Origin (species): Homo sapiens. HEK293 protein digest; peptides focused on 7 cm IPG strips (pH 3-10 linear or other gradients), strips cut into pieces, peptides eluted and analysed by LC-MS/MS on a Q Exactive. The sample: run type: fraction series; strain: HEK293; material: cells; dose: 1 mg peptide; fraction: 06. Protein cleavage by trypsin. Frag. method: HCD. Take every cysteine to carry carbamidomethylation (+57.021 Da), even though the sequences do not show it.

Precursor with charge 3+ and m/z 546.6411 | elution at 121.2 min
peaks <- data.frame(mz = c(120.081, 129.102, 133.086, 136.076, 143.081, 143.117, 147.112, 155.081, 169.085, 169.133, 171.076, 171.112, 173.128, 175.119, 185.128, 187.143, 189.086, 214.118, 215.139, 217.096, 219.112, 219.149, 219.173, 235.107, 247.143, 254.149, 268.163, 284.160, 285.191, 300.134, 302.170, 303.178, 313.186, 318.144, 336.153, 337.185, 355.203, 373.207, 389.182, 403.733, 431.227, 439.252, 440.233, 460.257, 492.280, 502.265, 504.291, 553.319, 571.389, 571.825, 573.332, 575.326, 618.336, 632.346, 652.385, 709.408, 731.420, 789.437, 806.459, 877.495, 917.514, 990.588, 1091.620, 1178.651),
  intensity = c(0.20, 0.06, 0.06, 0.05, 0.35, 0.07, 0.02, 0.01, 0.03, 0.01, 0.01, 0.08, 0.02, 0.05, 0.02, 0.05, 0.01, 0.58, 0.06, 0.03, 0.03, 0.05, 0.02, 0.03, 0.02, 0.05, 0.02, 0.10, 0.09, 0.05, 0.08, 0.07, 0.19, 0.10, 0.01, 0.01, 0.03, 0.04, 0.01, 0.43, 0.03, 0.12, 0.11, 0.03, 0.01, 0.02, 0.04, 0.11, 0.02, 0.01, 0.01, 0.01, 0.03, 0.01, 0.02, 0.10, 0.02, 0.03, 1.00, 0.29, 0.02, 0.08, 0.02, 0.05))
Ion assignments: 175.119 (y1), 303.178 (y3), 440.233 (y4), 553.319 (y5), 652.385 (y6), 709.408 (y7), 355.203 (y7++), 806.459 (y8), 403.733 (y8++), 877.495 (y9), 439.252 (y9++), 990.588 (y10), 1091.620 (y11), 1178.651 (y12), 143.081 (b1), 214.118 (b2), 313.186 (b3), 460.257 (b4), 789.437 (y8-NH3), 285.191 (a3), 143.117 (internal-AV-CO), 155.081 (internal-PG), 171.076 (internal-ST-H2O), 171.112 (internal-AV), 185.128 (internal-LA), 187.143 (internal-TL-CO), 189.086 (internal-ST), 215.139 (internal-TL), 217.096 (internal-FS-H2O), 219.149 (internal-VF-CO), 235.107 (internal-FS), 247.143 (internal-VF), 254.149 (internal-PGV), 284.160 (internal-STL-H2O), 302.170 (internal-STL), 318.144 (internal-FST-H2O), 336.153 (internal-FST), 373.207 (internal-STLA), 504.291 (internal-PGVLH), 120.081 (imm. F)
Assignment: (+43.01)-VAVFSTLAPGVLHGAR (high, 99%)
PTMs: carbamylation on the N-terminus
Elemental formula: C74H120N22O20
Calculated monoisotopic mass: 1636.9049 Da
Intensity explained: 89%
Source protein: Integrator complex assembly factor WDR73 (WDR73, Q6P4I2)
Species: Homo sapiens